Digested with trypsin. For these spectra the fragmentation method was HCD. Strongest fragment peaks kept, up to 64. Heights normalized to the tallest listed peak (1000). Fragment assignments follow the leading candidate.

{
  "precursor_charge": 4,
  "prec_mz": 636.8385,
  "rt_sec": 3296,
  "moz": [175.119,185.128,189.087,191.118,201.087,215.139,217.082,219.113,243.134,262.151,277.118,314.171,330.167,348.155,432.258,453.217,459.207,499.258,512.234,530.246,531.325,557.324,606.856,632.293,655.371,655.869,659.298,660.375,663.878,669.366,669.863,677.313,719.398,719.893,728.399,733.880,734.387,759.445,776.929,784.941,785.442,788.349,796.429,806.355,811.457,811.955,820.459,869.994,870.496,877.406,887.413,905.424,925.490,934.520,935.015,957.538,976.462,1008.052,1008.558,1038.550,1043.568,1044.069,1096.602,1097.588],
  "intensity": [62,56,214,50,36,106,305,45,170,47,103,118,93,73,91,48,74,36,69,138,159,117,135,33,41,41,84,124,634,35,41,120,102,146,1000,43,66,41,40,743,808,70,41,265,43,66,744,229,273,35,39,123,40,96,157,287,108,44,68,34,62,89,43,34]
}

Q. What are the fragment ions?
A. y1 = 175.119, y2 = 262.151, y3 = 432.258, y4 = 531.325, y8 = 957.538, y9²⁺ = 557.324, y10²⁺ = 606.856, y11²⁺ = 663.878, y12²⁺ = 728.399, y13²⁺ = 784.941, y14²⁺ = 820.459, y15²⁺ = 869.994, y16²⁺ = 934.520, y17²⁺ = 1008.052, y18²⁺ = 1043.568, b2 = 217.082, b3 = 330.167, b4 = 459.207, b5 = 530.246, b6 = 677.313, b7 = 806.355, b8 = 905.424, b9 = 976.462, y9-NH3 = 1096.602, y11-NH3²⁺ = 655.371, y12-H2O²⁺ = 719.398, y14-H2O²⁺ = 811.457, b5-H2O = 512.234, b6-H2O = 659.298, b7-H2O = 788.349, b8-H2O = 887.413, a2 = 189.087, int. AL = 185.128, int. AF-CO = 191.118, int. EA = 201.087, int. EL-CO = 215.139, int. AF = 219.113, int. EL = 243.134, int. FE = 277.118, int. LEA = 314.171, int. EAF = 348.155, y11-NH3²⁺ isotope = 655.869, y12-H2O²⁺ isotope = 719.893, y13²⁺ isotope = 785.442, y14-H2O²⁺ isotope = 811.955, y15²⁺ isotope = 870.496, y16²⁺ isotope = 935.015, y17²⁺ isotope = 1008.558, y18²⁺ isotope = 1044.069

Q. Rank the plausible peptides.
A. SELEAFEVALENVRPTVEVK[Acetyl]SR (90%)

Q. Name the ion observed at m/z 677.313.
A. What appears at m/z 677.313 is b6, namely the first 6 residues (SELEAF), charge 1+.

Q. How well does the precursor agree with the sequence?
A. Error in ppm: +0.7 (calculated m/z 636.8381).

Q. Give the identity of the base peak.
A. The annotation at m/z 728.399 is y12²⁺, which stands for the last 12 residues (ENVRPTVEVKSR), charge 2+.

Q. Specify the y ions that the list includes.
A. y1, y2, y3, y4, y8, y9, y10, y11, y12, y13, y14, y15, y16, y17 and y18.